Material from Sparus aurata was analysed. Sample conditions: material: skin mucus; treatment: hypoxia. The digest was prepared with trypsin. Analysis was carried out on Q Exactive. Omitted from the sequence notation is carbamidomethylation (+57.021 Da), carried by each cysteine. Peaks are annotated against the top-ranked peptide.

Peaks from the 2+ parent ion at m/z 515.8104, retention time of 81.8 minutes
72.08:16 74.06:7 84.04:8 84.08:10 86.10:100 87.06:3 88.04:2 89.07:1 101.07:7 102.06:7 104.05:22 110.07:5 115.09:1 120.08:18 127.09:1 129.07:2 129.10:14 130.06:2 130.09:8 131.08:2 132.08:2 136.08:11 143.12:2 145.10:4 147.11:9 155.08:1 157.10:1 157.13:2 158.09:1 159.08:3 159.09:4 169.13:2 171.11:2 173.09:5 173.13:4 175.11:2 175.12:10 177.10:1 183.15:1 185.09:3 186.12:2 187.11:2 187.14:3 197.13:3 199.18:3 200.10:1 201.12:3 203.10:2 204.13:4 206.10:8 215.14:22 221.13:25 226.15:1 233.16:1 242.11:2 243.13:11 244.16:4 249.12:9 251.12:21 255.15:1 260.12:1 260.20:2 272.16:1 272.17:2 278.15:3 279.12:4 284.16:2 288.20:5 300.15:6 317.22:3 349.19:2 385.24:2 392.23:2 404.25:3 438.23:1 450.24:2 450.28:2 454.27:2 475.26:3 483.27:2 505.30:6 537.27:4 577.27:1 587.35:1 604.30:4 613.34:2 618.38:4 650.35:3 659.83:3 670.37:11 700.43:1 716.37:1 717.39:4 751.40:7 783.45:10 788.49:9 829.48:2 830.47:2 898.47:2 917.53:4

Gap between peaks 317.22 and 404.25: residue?
Spacing 87.03 -> serine (S), residue mass 87.03.

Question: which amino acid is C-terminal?
It is lysine (K).

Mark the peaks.
immonium L/I at 86.10; a2 at 215.14; y1-H2O at 129.10; b2 at 243.13; immonium K-NH3 at 84.08; y1 at 147.11; y8 at 788.49; immonium E-H2O at 84.04; y1-NH3 at 130.09; immonium E at 102.06; immonium T at 74.06; b3 at 300.15; y5 at 505.30; y2 at 204.13; y9 at 917.53; y6 at 618.38; y4 at 404.25; y3 at 317.22; internal-GLIT at 385.24; y2-NH3 at 187.11; y2-H2O at 186.12; a3 at 272.16

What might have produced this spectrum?
IEGLITSLGK - almost certain, 99%
Another precursor seems to contribute: TFLGYFKR/2 at m/z 516.29, with y1 at 175.12; b2 at 249.12; y3 at 450.28; y4 at 613.34; y5 at 670.37; y6 at 783.45